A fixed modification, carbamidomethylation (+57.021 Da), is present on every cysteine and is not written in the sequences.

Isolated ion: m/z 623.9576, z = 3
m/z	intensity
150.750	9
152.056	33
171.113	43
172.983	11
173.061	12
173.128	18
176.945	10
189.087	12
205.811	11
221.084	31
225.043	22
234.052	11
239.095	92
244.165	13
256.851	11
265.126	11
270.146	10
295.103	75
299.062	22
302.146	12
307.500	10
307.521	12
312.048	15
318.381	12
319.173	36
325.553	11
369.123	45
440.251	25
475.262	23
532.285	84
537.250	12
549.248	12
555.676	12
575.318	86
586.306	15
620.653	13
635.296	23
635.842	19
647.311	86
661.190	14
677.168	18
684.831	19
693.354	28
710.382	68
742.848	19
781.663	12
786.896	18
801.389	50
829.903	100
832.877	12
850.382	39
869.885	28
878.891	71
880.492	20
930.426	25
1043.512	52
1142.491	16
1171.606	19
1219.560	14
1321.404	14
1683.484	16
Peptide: IGSEDVKLS[Phospho]DVDGGVGSR
Match confidence: near certain
Alternative assignments: nothing close
Modifications: phosphorylation on S9
Intensity explained: 46%
Bonds covered: 8 of 17
Precursor neutral mass: 1868.851 Da
Assignments: 319.17 y3 +GSR, 475.26 y5 +GV, 532.29 y6 +G, 647.31 y7 +D, 635.30 y12²⁺, 684.83 y13²⁺ +V, 850.38 y16²⁺ +SED, 878.89 y17²⁺ +G, 171.11 b2 +IG, 302.15 y3-NH3, 930.43 y10-H3PO4, 1043.51 y11-H3PO4, 1171.61 y12-H3PO4, 586.31 y12-H3PO4²⁺, 635.84 y13-H3PO4²⁺, 693.35 y14-H3PO4²⁺, 801.39 y16-H3PO4²⁺, 829.90 y17-H3PO4²⁺, 869.89 y17-H2O²⁺

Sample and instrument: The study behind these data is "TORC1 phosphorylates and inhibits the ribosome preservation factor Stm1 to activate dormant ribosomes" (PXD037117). Organisms in this study: Saccharomyces cerevisiae and Homo sapiens. The measurements were made on Orbitrap Fusion Lumos.